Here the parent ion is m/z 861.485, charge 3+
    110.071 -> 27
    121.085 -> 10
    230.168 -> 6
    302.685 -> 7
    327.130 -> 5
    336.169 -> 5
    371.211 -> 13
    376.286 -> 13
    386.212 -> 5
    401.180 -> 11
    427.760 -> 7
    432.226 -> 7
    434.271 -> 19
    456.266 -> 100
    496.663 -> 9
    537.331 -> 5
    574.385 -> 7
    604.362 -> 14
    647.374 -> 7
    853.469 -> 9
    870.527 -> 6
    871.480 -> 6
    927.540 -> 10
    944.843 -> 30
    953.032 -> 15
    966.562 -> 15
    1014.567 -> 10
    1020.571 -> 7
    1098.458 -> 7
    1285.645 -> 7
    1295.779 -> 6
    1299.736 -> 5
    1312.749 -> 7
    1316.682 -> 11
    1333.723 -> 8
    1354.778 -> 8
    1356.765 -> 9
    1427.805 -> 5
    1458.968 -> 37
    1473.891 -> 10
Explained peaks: b6++ = 456.266, immonium H = 110.071, b3 = 604.362, b4++ = 371.211, y13 = 1356.765, b5++ = 427.760, y7 = 870.527, y12 = 1299.736, y14 = 1427.805
Peptide candidates:
1. (tmtpro)-LADHLGMIAGGTGITPMLQLIR: 0.90
Modified residues: a TMTpro tag on the N-terminus; Monoisotopic mass: 2581.4409 Da; Cleavages seen: 8 of 21; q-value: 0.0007; Source protein: NADH-cytochrome b5 reductase 2 (CYB5R2, Q6BCY4); Precursor neutral mass: 2581.433 Da; Cleavage: one end was not made by the enzyme; Order taken from the database: L1-D3, M7-I8, G11-T15, P16-R22

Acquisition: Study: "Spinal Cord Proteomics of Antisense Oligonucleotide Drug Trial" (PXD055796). The sample was obtained from Homo sapiens. Recorded for this sample: run type: fraction series; material: spinal cord tissue; extract: high-pH reversed-phase peptide fraction; fraction: 43. The protease used was trypsin. For these measurements the instrument was Orbitrap Astral and fragmentation was done by HCD.